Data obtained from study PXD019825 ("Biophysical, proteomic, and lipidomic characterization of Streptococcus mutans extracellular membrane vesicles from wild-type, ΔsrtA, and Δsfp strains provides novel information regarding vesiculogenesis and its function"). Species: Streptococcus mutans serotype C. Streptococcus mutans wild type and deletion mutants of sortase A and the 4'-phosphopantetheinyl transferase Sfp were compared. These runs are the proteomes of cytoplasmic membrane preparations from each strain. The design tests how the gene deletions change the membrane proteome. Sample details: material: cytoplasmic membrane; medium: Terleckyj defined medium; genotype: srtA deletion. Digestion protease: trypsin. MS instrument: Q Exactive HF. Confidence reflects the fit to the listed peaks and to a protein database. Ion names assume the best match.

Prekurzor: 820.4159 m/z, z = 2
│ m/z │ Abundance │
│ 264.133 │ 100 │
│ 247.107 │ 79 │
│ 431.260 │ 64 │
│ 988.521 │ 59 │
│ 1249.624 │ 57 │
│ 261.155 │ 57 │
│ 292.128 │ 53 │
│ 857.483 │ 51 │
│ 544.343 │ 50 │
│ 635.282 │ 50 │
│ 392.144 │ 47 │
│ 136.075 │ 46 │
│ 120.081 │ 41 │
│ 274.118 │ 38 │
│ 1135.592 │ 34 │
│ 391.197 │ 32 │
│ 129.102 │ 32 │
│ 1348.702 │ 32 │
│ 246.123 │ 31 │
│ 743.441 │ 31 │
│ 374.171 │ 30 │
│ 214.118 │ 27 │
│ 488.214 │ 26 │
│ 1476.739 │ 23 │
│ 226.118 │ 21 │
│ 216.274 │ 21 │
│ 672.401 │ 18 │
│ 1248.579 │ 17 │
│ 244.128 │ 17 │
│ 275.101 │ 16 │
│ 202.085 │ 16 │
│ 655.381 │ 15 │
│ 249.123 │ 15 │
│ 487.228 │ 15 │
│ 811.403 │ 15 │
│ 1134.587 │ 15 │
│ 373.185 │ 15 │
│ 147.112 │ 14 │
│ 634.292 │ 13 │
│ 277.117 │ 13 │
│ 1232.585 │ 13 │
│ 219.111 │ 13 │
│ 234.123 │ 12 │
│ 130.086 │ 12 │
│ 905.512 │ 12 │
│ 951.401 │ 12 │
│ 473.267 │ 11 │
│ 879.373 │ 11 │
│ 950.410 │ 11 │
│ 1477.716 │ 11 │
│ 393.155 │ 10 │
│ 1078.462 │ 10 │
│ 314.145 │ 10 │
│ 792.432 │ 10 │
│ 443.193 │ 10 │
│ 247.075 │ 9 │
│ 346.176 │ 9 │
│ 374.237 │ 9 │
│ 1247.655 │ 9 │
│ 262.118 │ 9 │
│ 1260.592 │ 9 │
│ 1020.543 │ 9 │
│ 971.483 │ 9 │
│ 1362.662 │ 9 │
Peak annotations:
120.081 → F immonium
129.102 → y1-H2O
130.086 → y1-NH3
136.075 → Y immonium
147.112 → y1
214.118 → internal VN
234.123 → internal NF-CO
244.128 → y2-NH3
261.155 → y2
262.118 → internal NF
264.133 → a2
274.118 → b2-H2O
275.101 → b2-NH3
292.128 → b2
314.145 → internal NAQ
373.185 → b3-H2O
374.171 → b3-NH3
374.237 → y3
391.197 → b3
393.155 → internal NFM
431.260 → y4
487.228 → b4-H2O
488.214 → b4-NH3
544.343 → y5
634.292 → b5-H2O
635.282 → b5-NH3
655.381 → y6-NH3
672.401 → y6
743.441 → y7
811.403 → precursor-H2O 2+
857.483 → y8
879.373 → b7-H2O
950.410 → b8-H2O
951.401 → b8-NH3
988.521 → y9
1135.592 → y10
1248.579 → b11-H2O
1249.624 → y11
1348.702 → y12
Possible peptides:
  QYVNFMNAQLGINK, near certain
Modifications: none
Elemental formula: C73H114N20O21S
Error: -1.0 ppm